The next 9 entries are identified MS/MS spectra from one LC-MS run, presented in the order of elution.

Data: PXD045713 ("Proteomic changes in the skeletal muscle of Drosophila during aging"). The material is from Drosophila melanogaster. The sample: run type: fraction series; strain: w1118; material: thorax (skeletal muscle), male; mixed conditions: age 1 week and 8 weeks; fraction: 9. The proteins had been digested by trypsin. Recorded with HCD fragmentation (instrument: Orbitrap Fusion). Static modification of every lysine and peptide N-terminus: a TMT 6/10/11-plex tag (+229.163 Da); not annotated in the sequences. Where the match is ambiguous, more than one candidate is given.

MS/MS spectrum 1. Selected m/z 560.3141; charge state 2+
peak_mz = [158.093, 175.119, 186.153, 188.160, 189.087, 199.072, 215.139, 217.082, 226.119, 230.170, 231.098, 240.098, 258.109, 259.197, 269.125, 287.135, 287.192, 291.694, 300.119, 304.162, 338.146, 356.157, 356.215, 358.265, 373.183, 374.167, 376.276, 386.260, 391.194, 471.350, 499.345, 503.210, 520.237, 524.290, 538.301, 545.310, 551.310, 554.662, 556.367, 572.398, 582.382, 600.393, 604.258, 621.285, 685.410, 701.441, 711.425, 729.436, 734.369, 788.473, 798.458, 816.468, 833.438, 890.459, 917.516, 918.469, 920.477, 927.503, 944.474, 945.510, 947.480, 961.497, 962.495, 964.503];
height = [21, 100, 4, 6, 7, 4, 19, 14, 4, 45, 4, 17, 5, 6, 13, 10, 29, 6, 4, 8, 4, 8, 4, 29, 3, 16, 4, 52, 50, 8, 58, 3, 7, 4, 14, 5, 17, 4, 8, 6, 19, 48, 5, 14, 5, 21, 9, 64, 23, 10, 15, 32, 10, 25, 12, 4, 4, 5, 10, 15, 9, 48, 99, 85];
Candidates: {"GVLTESER": "99%"}
Error: +0.2 ppm | Order not fixed by the main ion series: none
Peak labels: {"158.093": "y1-17", "175.119": "y1", "189.087": "int(ES-28)", "199.072": "int(ES-18)", "215.139": "int(LT)", "217.082": "int(ES)", "230.170": "intact tag", "231.098": "int(TE)", "259.197": "a1", "287.135": "y2-17", "287.192": "b1", "304.162": "y2", "358.265": "a2", "373.183": "y3-18", "374.167": "y3-17", "386.260": "b2", "391.194": "y3", "471.350": "a3", "499.345": "b3", "503.210": "y4-17", "520.237": "y4", "551.310": "p-18^2", "572.398": "a4", "582.382": "b4-18", "600.393": "b4", "604.258": "y5-17", "621.285": "y5", "701.441": "a5", "711.425": "b5-18", "729.436": "b5", "734.369": "y6", "788.473": "a6", "798.458": "b6-18", "816.468": "b6", "833.438": "y7", "917.516": "a7", "927.503": "b7-18", "945.510": "b7"}

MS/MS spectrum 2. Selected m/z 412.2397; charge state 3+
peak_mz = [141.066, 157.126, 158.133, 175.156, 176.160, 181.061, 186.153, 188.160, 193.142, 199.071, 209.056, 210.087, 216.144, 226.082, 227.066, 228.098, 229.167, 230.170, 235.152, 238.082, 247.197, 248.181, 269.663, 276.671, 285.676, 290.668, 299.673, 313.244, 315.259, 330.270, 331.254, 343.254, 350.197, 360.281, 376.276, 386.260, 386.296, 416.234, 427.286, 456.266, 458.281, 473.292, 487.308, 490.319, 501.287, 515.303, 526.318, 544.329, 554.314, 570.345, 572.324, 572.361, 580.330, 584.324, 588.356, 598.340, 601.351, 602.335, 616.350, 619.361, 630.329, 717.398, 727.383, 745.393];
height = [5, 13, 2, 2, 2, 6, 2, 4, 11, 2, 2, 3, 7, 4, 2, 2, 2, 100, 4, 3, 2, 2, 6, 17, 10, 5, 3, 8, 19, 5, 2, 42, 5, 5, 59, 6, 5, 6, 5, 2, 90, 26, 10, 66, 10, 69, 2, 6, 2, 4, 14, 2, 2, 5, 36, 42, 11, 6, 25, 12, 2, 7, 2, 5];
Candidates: {"LDGTENK": "99%"}
Error: +0.2 ppm | Order not fixed by the main ion series: none
Peak labels: {"230.170": "intact tag", "315.259": "a1", "343.254": "b1", "376.276": "y1", "458.281": "b2", "473.292": "y2-17", "487.308": "a3", "490.319": "y2", "515.303": "b3", "588.356": "a4", "598.340": "b4-18", "601.351": "y3-18", "602.335": "y3-17", "616.350": "b4", "619.361": "y3", "717.398": "a5", "727.383": "b5-18", "745.393": "b5"}

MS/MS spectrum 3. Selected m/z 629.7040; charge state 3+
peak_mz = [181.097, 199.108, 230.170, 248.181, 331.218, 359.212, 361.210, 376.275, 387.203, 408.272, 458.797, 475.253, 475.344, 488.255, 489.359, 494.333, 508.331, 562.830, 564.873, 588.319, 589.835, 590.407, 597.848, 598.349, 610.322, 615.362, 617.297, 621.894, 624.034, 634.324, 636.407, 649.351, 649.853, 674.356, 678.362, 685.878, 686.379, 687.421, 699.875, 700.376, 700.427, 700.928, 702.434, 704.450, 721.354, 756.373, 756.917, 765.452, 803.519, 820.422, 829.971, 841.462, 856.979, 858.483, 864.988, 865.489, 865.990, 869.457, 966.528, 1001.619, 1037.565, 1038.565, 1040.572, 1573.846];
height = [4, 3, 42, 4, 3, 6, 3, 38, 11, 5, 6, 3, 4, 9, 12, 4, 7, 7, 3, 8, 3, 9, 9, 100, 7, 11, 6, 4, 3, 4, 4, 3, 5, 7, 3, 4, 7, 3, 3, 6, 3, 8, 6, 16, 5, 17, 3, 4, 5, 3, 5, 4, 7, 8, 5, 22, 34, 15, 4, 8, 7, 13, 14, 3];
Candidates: {"EEERLPTVNTIK": "99%"}
Error: +1.2 ppm | Order not fixed by the main ion series: P6-T7
Peak labels: {"230.170": "intact tag", "331.218": "a1", "359.212": "b1", "376.275": "y1", "387.203": "b4^2", "488.255": "b2", "489.359": "y2", "590.407": "y3", "617.297": "b3", "624.034": "p-17^3", "649.351": "b9^2", "649.853": "b9^2+i", "687.421": "y4-17", "699.875": "b10^2", "700.427": "y10^2", "704.450": "y4", "756.373": "b4-17", "803.519": "y5", "869.457": "b5-17", "1001.619": "y7"}

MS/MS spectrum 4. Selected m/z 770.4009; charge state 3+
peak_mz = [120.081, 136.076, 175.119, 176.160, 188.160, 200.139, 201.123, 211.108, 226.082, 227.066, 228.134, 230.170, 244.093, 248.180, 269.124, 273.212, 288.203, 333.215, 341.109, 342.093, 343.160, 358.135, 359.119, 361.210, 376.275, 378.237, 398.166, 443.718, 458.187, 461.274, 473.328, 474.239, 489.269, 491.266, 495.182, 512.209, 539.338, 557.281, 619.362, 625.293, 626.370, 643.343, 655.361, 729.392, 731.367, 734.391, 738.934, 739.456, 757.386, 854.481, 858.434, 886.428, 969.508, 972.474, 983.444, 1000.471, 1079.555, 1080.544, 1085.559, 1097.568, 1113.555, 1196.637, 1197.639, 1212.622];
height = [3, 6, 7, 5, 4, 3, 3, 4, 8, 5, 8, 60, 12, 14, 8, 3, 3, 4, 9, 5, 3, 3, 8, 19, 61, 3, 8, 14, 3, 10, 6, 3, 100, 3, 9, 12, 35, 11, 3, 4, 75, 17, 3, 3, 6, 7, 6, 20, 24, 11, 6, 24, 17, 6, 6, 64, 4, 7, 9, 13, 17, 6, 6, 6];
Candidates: {"MQPGNENIVQDDISYK": "99%"}
Error: +1.5 ppm | Order not fixed by the main ion series: P3-G4
Peak labels: {"136.076": "imm(Y)", "200.139": "int(NI-28)", "201.123": "int(IS)", "226.082": "int(NE-18)", "228.134": "int(NI)", "230.170": "intact tag", "244.093": "int(NE)", "269.124": "int(PGN)", "333.215": "a1", "343.160": "int(VQD)", "358.135": "int(NEN)", "359.119": "int(QDD)", "361.210": "b1", "376.275": "y1", "398.166": "int(PGNE)", "458.187": "int(VQDD)", "461.274": "a2", "489.269": "b2", "512.209": "int(PGNEN)", "539.338": "y2", "625.293": "int(PGNENI)", "626.370": "y3", "643.343": "b4", "655.361": "y9^2", "729.392": "a5", "739.456": "y4", "757.386": "b5", "854.481": "y5", "858.434": "a6", "886.428": "b6", "969.508": "y6", "972.474": "a7", "983.444": "b7-17", "1000.471": "b7", "1079.555": "y7-18", "1080.544": "y7-17", "1085.559": "a8", "1097.568": "y7", "1113.555": "b8", "1196.637": "y8", "1197.639": "y8+i", "1212.622": "b9"}

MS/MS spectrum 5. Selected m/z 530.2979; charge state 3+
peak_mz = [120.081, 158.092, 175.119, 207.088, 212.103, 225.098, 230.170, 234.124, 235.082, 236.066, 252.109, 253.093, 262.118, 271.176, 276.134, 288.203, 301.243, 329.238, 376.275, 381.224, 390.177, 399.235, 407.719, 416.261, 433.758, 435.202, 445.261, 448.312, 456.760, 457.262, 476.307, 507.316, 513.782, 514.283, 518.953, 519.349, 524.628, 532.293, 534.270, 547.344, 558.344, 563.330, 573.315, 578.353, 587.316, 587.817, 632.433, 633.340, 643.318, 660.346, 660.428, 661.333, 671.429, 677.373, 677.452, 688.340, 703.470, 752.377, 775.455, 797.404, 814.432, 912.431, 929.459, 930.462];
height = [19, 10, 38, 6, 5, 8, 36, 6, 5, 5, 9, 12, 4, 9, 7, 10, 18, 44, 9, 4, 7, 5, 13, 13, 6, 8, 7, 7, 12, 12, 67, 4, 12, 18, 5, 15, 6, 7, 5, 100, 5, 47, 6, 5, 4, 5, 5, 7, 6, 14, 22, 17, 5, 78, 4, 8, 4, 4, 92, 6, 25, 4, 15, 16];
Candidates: {"VFAIDHNFQLR": "99%"}
Error: -0.4 ppm | Order not fixed by the main ion series: none
Peak labels: {"120.081": "imm(F)", "158.092": "y1-17", "175.119": "y1", "225.098": "int(DH-28)", "230.170": "intact tag", "234.124": "int(NF-28)", "252.109": "int(HN)", "253.093": "int(DH)", "262.118": "int(NF)", "271.176": "y2-17", "276.134": "int(FQ)", "288.203": "y2", "301.243": "a1", "329.238": "b1", "390.177": "int(NFQ)", "399.235": "y3-17", "407.719": "y6^2", "416.261": "y3", "448.312": "a2", "456.760": "b6^2", "457.262": "b6^2+i", "476.307": "b2", "513.782": "b7^2", "519.349": "a3", "547.344": "b3", "563.330": "y4", "587.316": "b8^2", "587.817": "b8^2+i", "632.433": "a4", "660.346": "y5-17", "660.428": "b4", "677.373": "y5", "775.455": "b5", "797.404": "y6-17", "814.432": "y6", "912.431": "y7-17", "929.459": "y7", "930.462": "y7+i"}

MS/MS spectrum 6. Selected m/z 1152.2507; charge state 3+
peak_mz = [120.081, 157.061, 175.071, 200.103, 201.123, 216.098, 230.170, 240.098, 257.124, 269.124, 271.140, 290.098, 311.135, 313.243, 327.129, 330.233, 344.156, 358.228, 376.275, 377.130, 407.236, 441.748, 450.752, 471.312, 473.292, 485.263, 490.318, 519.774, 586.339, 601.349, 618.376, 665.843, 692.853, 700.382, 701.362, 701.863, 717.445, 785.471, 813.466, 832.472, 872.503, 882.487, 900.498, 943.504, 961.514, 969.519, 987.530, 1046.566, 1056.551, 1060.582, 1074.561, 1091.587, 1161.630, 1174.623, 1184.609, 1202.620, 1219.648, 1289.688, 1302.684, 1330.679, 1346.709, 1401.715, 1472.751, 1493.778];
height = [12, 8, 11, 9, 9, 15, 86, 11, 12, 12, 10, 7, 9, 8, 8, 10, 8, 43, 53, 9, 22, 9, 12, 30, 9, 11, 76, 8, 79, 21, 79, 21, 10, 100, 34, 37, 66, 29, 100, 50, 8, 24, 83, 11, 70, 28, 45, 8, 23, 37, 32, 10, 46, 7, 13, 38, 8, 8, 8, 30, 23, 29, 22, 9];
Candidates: {"QIDNLSSSQQAALSSSDFGQTVEDVQNK": "99%"}
Error: +1.1 ppm | Order not fixed by the main ion series: L13-D17
Peak labels: {"120.081": "imm(F)", "157.061": "int(SS-18)", "175.071": "int(SS)", "200.103": "int(QA)", "201.123": "int(LS)", "216.098": "int(SQ)", "230.170": "intact tag", "257.124": "int(QQ)", "271.140": "int(QAA)", "290.098": "int(SSD)", "330.233": "a1", "344.156": "int(SQQ)", "358.228": "b1", "376.275": "y1", "377.130": "int(SSSD)", "471.312": "b2", "473.292": "y2-17", "490.318": "y2", "586.339": "b3", "601.349": "y3-17", "618.376": "y3", "700.382": "b4", "717.445": "y4", "785.471": "a5", "813.466": "b5", "832.472": "y5", "872.503": "a6", "882.487": "b6-18", "900.498": "b6", "943.504": "y6-18", "961.514": "y6", "969.519": "b7-18", "987.530": "b7", "1046.566": "a8", "1056.551": "b8-18", "1060.582": "y7", "1074.561": "b8", "1161.630": "y8", "1174.623": "a9", "1184.609": "b9-18", "1202.620": "b9", "1289.688": "y9", "1302.684": "a10", "1330.679": "b10", "1346.709": "y10", "1401.715": "b11", "1472.751": "b12", "1493.778": "y11"}

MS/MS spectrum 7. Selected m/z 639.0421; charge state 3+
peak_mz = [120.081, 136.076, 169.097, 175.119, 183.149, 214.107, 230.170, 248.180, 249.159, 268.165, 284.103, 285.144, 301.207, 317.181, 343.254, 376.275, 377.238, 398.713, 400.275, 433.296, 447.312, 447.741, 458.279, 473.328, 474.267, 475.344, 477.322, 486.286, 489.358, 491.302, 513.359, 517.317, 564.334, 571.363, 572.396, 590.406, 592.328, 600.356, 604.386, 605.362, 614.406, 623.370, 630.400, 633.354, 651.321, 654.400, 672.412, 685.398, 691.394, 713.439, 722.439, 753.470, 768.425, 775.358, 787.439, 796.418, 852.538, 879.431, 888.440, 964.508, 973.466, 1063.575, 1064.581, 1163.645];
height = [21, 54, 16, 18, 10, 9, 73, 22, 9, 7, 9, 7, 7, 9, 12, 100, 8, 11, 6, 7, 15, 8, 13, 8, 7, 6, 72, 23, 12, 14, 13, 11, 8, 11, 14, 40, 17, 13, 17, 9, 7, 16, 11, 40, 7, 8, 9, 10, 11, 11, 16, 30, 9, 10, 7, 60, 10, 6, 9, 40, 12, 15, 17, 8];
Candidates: {"QQFYPAVVYITK": "99%"}
Error: +1.3 ppm | Order not fixed by the main ion series: Q1-Q2, P5-A6
Peak labels: {"120.081": "imm(F)", "136.076": "imm(Y)", "169.097": "int(PA)", "230.170": "intact tag", "268.165": "int(PAV)", "376.275": "y1", "377.238": "y4^2", "477.322": "y2", "486.286": "b2", "572.396": "y3-18", "590.406": "y3", "605.362": "a3", "633.354": "b3", "753.470": "y4", "768.425": "a4", "796.418": "b4", "852.538": "y5", "964.508": "b6", "1063.575": "b7", "1064.581": "b7+i"}

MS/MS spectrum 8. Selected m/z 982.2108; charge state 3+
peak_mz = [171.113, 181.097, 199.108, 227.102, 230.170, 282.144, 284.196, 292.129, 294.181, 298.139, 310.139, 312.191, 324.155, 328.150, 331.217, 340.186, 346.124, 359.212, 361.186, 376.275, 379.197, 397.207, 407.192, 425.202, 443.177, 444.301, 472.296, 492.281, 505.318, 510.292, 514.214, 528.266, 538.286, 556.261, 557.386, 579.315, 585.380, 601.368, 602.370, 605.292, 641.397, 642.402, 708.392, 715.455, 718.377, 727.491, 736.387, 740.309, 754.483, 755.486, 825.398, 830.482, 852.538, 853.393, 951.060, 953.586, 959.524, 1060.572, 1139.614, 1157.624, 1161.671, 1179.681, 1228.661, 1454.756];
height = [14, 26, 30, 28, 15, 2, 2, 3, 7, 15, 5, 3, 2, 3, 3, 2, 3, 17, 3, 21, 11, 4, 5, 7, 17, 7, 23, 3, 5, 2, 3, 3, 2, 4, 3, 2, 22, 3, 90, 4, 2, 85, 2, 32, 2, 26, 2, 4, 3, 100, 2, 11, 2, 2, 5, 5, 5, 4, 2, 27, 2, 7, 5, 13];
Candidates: {"EIIGIPEPTPTLPEAPTEDLPEK": "99%"}
Error: +0.3 ppm | Order not fixed by the main ion series: E7-T9, P10-L12, P13-E14
Peak labels: {"171.113": "int(IG)", "181.097": "int(PT-18)", "199.108": "int(PT)", "227.102": "int(PE)", "230.170": "intact tag", "284.196": "int(IIG)", "294.181": "int(PTL-18)", "298.139": "int(PEA)", "310.139": "int(EPT-18)", "312.191": "int(PTL)", "324.155": "int(PEP)", "328.150": "int(EPT)", "331.217": "a1", "340.186": "int(IPE)", "346.124": "int(TED)", "359.212": "b1", "376.275": "y1", "397.207": "int(GIPE)", "425.202": "int(PEPT)", "443.177": "int(PTED)", "444.301": "a2", "472.296": "b2", "505.318": "y2", "510.292": "int(PTPTL)", "538.286": "int(PTLPE)", "556.261": "int(PTEDL)", "557.386": "a3", "579.315": "y8^2", "585.380": "b3", "602.370": "y3", "642.402": "b4", "715.455": "y4", "727.491": "a5", "755.486": "b5", "830.482": "y5", "852.538": "b6", "959.524": "y6", "1060.572": "y7", "1139.614": "y8-18", "1157.624": "y8", "1161.671": "b9-18", "1179.681": "b9", "1228.661": "y9", "1454.756": "y11"}

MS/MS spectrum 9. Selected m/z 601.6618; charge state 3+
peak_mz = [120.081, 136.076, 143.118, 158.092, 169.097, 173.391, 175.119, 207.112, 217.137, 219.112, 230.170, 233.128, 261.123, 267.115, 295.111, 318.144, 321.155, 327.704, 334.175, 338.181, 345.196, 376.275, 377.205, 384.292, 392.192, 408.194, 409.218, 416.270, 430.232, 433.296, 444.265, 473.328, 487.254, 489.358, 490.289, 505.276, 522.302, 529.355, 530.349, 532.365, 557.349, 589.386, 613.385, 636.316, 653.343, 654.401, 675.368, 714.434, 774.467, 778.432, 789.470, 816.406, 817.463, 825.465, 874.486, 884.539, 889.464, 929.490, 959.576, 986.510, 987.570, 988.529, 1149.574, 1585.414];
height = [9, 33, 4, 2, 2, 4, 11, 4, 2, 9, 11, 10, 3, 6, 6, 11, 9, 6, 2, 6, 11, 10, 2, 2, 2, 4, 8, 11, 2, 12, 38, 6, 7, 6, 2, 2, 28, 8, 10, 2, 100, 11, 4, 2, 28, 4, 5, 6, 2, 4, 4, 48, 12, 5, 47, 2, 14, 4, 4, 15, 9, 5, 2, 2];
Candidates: {"DVLPYGIYMLAYR": "99%"}
Error: -0.2 ppm | Order not fixed by the main ion series: none
Peak labels: {"136.076": "imm(Y)", "158.092": "y1-17", "175.119": "y1", "230.170": "intact tag", "233.128": "int(PY-28)", "261.123": "int(PY)", "267.115": "int(YM-28)", "295.111": "int(YM)", "318.144": "int(PYG)", "321.155": "y2-17", "334.175": "int(YGI)", "338.181": "y2", "345.196": "b1", "392.192": "y3-17", "408.194": "int(IYM)", "409.218": "y3", "416.270": "a2", "444.265": "b2", "505.276": "y4-17", "522.302": "y4", "529.355": "a3", "557.349": "b3", "636.316": "y5-17", "653.343": "y5", "654.401": "b4", "789.470": "a5", "816.406": "y6", "817.463": "b5", "874.486": "b6", "929.490": "y7", "959.576": "a7", "986.510": "y8", "987.570": "b7", "1149.574": "y9"}